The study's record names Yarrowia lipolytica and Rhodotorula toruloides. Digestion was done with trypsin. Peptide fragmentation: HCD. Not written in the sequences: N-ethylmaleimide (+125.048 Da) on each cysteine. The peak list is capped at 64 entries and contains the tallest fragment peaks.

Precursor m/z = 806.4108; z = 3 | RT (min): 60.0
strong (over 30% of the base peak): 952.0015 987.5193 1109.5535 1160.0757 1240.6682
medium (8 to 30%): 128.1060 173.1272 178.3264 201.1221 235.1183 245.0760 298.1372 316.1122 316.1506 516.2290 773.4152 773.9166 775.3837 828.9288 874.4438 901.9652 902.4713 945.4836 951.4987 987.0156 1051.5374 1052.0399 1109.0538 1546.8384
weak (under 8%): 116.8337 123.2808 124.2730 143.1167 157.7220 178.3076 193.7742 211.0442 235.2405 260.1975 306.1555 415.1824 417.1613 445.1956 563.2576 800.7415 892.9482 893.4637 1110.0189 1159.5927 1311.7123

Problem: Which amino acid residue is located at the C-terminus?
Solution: Lysine (K)

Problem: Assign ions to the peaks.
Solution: 260.1975 (y2), 775.3837 (y7), 874.4438 (y8), 945.4836 (y9), 1240.6682 (y12), 1311.7123 (y13), 773.4152 (y15 2+), 901.9652 (y17 2+), 951.4987 (y18 2+), 987.0156 (y19 2+), 1051.5374 (y20 2+), 1109.0538 (y21 2+), 1159.5927 (y22 2+), 201.1221 (b2), 316.1506 (b3), 445.1956 (b4), 516.2290 (b5), 828.9288 (y16-NH3 2+), 892.9482 (y17-H2O 2+), 893.4637 (y17-NH3 2+), 298.1372 (b3-H2O), 173.1272 (a2), 800.7415 (p-NH3 3+), 235.1183 (int PH), 245.0760 (int DE), 306.1555 (int PHA), 316.1122 (int DEA), 415.1824 (int DEAV), 417.1613 (int TDEA), 773.9166 (y15 2+ 13C), 902.4713 (y17 2+ 13C), 987.5193 (y19 2+ 13C)

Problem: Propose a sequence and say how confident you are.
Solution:
* VTDEAVEQPHAPVVAVEADEALK | 0.99

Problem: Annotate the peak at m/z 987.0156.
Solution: The identity of the m/z 987.0156 peak is y19 2+: the last 19 residues (AVEQPHAPVVAVEADEALK), charge 2+.